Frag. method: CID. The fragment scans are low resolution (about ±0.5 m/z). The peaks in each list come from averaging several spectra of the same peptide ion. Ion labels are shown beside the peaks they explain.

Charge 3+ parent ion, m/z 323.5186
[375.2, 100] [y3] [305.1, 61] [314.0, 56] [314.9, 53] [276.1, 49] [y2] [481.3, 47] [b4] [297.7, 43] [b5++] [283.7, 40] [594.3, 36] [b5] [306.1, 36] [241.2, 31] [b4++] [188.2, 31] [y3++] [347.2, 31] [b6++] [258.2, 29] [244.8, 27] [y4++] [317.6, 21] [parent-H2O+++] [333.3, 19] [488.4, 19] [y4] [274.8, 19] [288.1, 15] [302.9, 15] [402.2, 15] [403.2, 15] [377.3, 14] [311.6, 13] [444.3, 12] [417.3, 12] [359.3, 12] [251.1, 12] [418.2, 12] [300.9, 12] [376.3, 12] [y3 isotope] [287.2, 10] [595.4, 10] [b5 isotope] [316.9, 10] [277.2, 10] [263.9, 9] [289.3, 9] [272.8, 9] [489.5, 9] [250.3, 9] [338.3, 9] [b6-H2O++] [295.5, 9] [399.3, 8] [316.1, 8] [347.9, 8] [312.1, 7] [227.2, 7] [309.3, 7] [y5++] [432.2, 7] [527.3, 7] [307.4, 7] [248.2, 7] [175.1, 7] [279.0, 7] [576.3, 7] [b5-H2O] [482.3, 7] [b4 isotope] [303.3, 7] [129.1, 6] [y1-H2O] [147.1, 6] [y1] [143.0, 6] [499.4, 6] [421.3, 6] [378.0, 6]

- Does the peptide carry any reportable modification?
  Negative.

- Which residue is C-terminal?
  Lysine (K)

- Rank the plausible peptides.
  THLELVEK
Reliability: confident

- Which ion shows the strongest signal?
  Peak at m/z 375.2, assigned y3: the last 3 residues (VEK), charge 1+.

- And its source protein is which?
  Uncharacterized protein C19G7.17 (SPBC19G7.17, O42965), residues 25 to 32.

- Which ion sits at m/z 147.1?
  Ion y1 is the peak at m/z 147.1: the last residue (K), charge 1+.